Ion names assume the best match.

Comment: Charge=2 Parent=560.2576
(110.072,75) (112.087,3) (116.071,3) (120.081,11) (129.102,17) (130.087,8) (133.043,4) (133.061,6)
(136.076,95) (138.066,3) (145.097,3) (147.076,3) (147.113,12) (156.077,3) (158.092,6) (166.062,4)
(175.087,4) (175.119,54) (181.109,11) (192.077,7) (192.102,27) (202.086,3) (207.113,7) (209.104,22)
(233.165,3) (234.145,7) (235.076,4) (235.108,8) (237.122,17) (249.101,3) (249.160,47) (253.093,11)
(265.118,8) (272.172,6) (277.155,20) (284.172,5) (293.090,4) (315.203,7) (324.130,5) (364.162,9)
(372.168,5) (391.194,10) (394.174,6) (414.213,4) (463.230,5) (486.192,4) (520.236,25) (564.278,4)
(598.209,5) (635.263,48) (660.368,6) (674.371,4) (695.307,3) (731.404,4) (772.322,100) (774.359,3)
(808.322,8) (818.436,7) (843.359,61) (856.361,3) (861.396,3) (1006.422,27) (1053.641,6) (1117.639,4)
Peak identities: 175.119 = y1 +R, 391.194 = y3 +TD, 520.236 = y4 +E, 635.263 = y5 +D, 772.322 = y6 +H, 843.359 = y7 +A, 1006.422 = y8 +Y, 277.155 = b2 +IY, 158.092 = y1-NH3, 249.160 = a2, 181.109 = internal AH-CO, 207.113 = internal YA-CO, 209.104 = internal AH, 235.108 = internal YA, 253.093 = internal HD, 324.130 = internal AHD, 372.168 = internal YAH, 110.072 = imm H, 112.087 = imm R-NH3, 136.076 = imm Y
Candidate: IYAHDETDR
Match probability: 99%
PTMs: none
Chemical formula: C47H70N14O18
Theoretical neutral mass: 1118.4993 Da
Bonds covered: 7 of 8
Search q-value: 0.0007
Precursor neutral mass: 1118.501 Da

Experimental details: Species listed for the study: Spodoptera frugiperda and Trichoplusia ni. Experimental condition: strain: Sf21; material: cells; extract: tryptic peptides, high pH reversed-phase prefractionated; method: MaxQuant Andromeda peak list, HCD FTMS. The sample was digested using trypsin. Fragments with a clear isotope pattern were recalculated as singly charged ions.